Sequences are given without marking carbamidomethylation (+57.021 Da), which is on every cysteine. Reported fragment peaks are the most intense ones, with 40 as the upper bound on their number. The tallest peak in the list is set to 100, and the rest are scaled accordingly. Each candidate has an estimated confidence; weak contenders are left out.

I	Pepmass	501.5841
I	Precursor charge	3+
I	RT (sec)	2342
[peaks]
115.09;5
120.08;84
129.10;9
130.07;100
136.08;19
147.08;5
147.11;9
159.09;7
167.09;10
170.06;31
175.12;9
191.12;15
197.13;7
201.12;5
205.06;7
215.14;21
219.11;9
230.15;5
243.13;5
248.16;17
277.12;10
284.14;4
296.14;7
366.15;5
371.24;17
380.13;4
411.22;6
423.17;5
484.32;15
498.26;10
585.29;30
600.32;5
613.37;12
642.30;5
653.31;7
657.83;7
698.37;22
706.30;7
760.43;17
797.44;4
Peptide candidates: {"AFM(+15.99)GPWVISSYTK": "very strong, 99%"}
Modified residues: oxidation on M3
Elemental formula: C71H103N15O19S
Backbone bonds with an ion: 10 of 12
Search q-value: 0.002
From protein: Extracellular solute-binding protein family 1 (Cthe_1020, A3DE73)
Position in protein: 291-303
Protein's organism: Acetivibrio thermocellus
Measured neutral mass: 1501.730 Da
Specificity: one end was not made by the enzyme
Residues whose order the peaks leave open: A1-F2, P5-W6
Fragment assignments: 120.08 Imm-F, 129.10 y_1-H2O, 136.08 Imm-Y, 147.11 y_1, 159.09 Imm-W, 191.12 a_2, 201.12 int IS, 205.06 int M(+15.99)G, 219.11 b_2, 230.15 y_2-H2O, 248.16 y_2, 284.14 y_5-H2O^2, 366.15 b_3, 411.22 y_3, 423.17 b_4, 498.26 y_4, 585.29 y_5, 642.30 b_6-CH4SO, 698.37 y_6, 706.30 b_6, 797.44 y_7

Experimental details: Recorded for this sample: organism: SEM1b microbial consortium (Ruminiclostridium thermocellum, Coprothermobacter proteolyticus, Methanothermobacter thermautotrophicus and others); material: cells from culture; medium: spruce cellulose medium; time: 38 h. Protease for the digest: trypsin. Instrument used: Q Exactive. Fragmentation used: HCD.